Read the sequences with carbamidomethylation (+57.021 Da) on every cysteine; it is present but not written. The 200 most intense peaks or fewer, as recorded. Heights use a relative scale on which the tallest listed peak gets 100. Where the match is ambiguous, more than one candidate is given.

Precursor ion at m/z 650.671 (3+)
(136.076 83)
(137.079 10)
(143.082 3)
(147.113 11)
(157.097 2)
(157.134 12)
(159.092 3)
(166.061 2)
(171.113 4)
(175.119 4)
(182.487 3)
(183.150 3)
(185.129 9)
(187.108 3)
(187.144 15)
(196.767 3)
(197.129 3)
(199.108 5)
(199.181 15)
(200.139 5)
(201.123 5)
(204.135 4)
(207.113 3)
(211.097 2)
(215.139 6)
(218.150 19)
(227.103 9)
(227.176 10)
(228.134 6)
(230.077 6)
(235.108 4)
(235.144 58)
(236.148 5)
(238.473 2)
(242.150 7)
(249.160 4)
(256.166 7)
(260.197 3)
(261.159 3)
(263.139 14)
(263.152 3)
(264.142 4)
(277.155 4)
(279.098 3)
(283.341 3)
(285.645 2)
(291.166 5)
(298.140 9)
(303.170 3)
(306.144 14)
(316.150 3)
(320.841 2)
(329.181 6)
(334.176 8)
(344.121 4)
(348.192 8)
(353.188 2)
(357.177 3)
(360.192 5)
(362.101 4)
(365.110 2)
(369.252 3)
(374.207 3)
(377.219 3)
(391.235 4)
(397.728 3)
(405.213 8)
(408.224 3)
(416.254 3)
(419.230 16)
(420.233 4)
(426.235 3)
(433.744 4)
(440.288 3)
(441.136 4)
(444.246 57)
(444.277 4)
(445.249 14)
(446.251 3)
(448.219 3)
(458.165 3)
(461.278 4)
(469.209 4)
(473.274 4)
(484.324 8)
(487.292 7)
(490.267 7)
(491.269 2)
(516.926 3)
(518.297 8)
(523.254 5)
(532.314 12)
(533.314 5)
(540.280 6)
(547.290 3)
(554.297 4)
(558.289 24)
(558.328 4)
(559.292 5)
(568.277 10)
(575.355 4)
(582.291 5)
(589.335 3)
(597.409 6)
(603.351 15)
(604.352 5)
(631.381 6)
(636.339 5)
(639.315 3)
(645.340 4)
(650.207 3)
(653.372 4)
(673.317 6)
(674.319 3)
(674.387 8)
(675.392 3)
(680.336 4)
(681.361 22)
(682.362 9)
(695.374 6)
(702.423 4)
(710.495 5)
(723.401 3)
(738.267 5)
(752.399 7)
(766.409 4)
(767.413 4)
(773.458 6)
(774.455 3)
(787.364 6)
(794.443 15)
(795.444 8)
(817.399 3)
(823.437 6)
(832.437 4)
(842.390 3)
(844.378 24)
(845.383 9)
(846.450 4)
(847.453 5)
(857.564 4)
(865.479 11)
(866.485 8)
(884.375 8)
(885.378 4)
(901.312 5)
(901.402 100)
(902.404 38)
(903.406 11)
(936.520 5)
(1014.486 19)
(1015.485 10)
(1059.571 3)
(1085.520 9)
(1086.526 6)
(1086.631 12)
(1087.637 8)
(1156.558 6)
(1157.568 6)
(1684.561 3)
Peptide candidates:
  YVAAYLLAALGGNDNPEAK (confidence 0.99)
Modifications: none
Theoretical neutral mass: 1948.9894 Da
Share of listed intensity explained: 69%
Bonds covered: 16 of 18
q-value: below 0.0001
Stretches of unproven order: Y1-V2, P16-E17
Explained peaks: 901.402 -> y9; 136.076 -> imm. Y; 235.144 -> a2; 444.246 -> y4; 902.404 -> y9 iso1; 844.378 -> y8; 558.289 -> y5; 681.361 -> b6; 1014.486 -> y10; 218.150 -> y2; 419.230 -> AAYL internal; 199.181 -> LL-CO internal; 794.443 -> b7; 445.249 -> y4 iso1; 263.139 -> b2; 306.144 -> AAY internal; 157.134 -> LA-CO internal; 865.479 -> b8; 903.406 -> y9 iso2; 147.113 -> y1; 227.176 -> LL internal; 137.079 -> imm. Y iso1; 1015.485 -> y10 iso1; 568.277 -> b5; 298.140 -> PEA internal; 845.383 -> y8 iso1; 227.103 -> PE internal; 185.129 -> LA internal; 682.362 -> b6 iso1; 1085.520 -> y11; 405.213 -> b4; 334.176 -> b3; 348.192 -> AYL internal; 884.375 -> y9-NH3; 866.485 -> b8 iso1; 795.444 -> b7 iso1; 256.166 -> LAA internal; 242.150 -> VAA internal; 673.317 -> y6; 1156.558 -> y12; 228.134 -> LGG internal; 1086.526 -> y11 iso1; 230.077 -> ND internal; 1157.568 -> y12 iso1; 329.181 -> y3-H2O; 787.364 -> y7; 540.280 -> y5-H2O; 559.292 -> y5 iso1; 236.148 -> a2 iso1; 199.108 -> PE-CO internal; 201.123 -> y2-NH3; 936.520 -> b9; 200.139 -> y2-H2O; 277.155 -> YL internal; 264.142 -> b2 iso1; 461.278 -> AYLL internal; 885.378 -> y9-NH3 iso1; 249.160 -> YL-CO internal; 235.108 -> AY internal; 344.121 -> NDN internal; 171.113 -> VA internal; 420.233 -> AAYL internal iso1; 446.251 -> y4 iso2; 377.219 -> a4; 426.235 -> y4-H2O; 369.252 -> LLAA internal; 143.082 -> AA internal; 207.113 -> AY-CO internal; 674.319 -> y6 iso1

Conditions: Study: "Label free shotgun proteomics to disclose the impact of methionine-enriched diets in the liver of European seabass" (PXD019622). Origin (species): Dicentrarchus labrax. Conditions of this sample: material: liver; time: 85 days of feeding. Digestion: trypsin. Mass spectrometer: Q Exactive.